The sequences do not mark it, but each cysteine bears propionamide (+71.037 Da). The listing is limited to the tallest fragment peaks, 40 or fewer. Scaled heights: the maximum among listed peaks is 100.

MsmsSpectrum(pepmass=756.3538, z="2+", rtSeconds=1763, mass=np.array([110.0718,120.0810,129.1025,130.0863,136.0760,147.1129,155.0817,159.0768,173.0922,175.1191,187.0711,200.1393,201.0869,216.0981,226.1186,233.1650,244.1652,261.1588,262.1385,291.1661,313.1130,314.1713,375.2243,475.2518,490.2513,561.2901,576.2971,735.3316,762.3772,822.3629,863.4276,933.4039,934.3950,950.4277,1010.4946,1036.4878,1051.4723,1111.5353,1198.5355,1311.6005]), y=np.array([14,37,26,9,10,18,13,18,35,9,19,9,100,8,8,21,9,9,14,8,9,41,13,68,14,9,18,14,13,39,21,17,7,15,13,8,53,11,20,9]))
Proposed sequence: AELFTQSCADLDK (very strong)
Molecular formula: C64H102N16O24S; Precursor mass error: -2.9 ppm; Intensity explained: 66%; Organism: Homo sapiens; Neutral mass: 1510.693 Da
Marked peaks: 120.0810: imm F | 129.1025: y1-H2O | 130.0863: y1-NH3 | 147.1129: y1 | 173.0922: a2 | 201.0869: b2 | 216.0981: int. QS | 233.1650: int. LF-CO | 261.1588: int. LF | 262.1385: y2 | 314.1713: b3 | 375.2243: y3 | 490.2513: y4 | 561.2901: y5 | 735.3316: y6 | 822.3629: y7 | 933.4039: b8-H2O | 934.3950: b8-NH3 | 950.4277: y8 | 1051.4723: y9 | 1198.5355: y10 | 1311.6005: y11
Apparently also in the isolation window: DASGATFTWTPSSGK, charge 2, m/z 756.85; its peaks: 187.0711: b2 | 291.1661: y3 | 475.2518: y5 | 576.2971: y6 | 762.3772: y7 | 863.4276: y8 | 1010.4946: y9 | 1111.5353: y10

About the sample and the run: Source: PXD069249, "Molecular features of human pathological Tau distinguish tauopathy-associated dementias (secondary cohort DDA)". The material is from Homo sapiens. Proteolysis: trypsin. These are HCD spectra acquired on Q Exactive HF.